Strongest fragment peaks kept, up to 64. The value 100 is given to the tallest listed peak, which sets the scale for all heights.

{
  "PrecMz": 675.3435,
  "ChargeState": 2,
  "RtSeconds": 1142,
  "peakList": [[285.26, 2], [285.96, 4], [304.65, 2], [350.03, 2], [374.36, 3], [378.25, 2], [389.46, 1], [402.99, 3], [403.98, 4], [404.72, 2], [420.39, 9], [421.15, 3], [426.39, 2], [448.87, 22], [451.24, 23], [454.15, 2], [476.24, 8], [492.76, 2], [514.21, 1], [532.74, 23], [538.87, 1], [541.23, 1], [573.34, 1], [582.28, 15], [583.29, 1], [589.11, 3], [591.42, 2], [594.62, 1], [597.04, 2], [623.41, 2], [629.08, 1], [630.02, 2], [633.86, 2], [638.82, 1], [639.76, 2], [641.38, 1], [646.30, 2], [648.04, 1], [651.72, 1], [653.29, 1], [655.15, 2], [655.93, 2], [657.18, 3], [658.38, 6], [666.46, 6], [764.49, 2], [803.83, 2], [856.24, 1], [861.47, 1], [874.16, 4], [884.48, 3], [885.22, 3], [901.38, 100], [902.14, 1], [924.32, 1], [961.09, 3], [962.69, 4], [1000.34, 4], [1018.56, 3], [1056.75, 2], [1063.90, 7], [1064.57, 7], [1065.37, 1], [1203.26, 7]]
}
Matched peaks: 476.24 y5; 589.11 y6; 901.38 y9; 451.24 y9(2+); 532.74 y10(2+); 582.28 y11(2+); 285.96 b3; 448.87 b4; 874.16 b8; 961.09 b9; 1203.26 b12; 657.18 b6-NH3; 1000.34 b10-H2O
Putative peptide: ADVYPQSLSGGQK - confident, 99%
Modifications: none | Theoretical neutral mass: 1348.6623 Da | Precursor mass error: +7.5 ppm | Explained intensity: 65% | Protein: Amino acid ABC transporter ATP-binding protein (PAAT family) (C8U37_11458, A0A2T5IHL4) | Protein positions: 130-142 | Taxon: Trichococcus patagoniensis | Order taken from the database: A1-D2, P5-S7, G10-Q12

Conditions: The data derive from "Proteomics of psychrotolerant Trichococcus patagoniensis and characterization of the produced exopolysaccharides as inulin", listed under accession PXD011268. The sample under study is from Trichococcus patagoniensis. Sample details: strain: DSM 18806T; material: cells; treatment: growth at 30 °C; extract: French press lysate, in-gel tryptic digest; fraction: gel slice c. For digestion, trypsin was used. Measured on LTQ Orbitrap (CID). Fragment tolerance: 0.5 m/z.